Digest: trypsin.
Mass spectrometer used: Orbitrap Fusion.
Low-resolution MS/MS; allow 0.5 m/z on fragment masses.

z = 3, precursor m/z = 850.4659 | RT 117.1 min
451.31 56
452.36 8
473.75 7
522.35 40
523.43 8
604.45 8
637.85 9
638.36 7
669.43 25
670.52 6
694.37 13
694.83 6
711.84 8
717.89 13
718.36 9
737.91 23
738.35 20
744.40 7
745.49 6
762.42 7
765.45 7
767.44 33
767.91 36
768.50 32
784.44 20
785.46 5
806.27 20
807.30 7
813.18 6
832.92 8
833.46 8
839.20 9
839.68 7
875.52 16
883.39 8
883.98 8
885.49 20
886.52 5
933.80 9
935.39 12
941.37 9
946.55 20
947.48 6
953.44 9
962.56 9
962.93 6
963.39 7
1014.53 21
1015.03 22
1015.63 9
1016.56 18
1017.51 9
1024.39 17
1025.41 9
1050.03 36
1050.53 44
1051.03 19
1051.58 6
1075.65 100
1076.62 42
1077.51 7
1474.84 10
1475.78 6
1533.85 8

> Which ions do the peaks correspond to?
y1 (451.31) | y2 (522.35) | y3 (669.43) | y4 (784.44) | y5 (885.49) | y6 (1016.56) | y10 (1474.84) | y10²⁺ (737.91) | b3 (604.45) | b5 (762.42) | b6 (875.52) | b7 (946.55) | b7²⁺ (473.75) | b8 (1075.65) | b11²⁺ (717.89) | b12 (1533.85) | b12²⁺ (767.91) | b13²⁺ (832.92) | b14²⁺ (883.39) | b15²⁺ (941.37) | b17²⁺ (1050.53) | b5-H2O (744.40) | y1+i (452.36) | y2+i (523.43) | y3+i (670.52) | y4+i (785.46) | y5+i (886.52) | b7+i (947.48) | y6+i (1017.51) | b8+i (1076.62) | y10+i (1475.78)

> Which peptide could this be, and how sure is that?
(tmtpro)-SLVASLAEPDFVMTDFAK(tmtpro), probability 99%

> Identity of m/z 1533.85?
The ion at m/z 1533.85 is b12, corresponding to the first 12 residues (SLVASLAEPDFV), charge 1+.

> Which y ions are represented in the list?
y1, y2, y3, y4, y5, y6 and y10.

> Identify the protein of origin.
Ubiquitin-like modifier-activating enzyme 1 (UBA1, A0A5F8A1T9), residues 311 to 328; number of other genes with the same peptide: 1.

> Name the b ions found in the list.
b3, b5, b6, b7, b8, b11, b12, b13, b14, b15 and b17.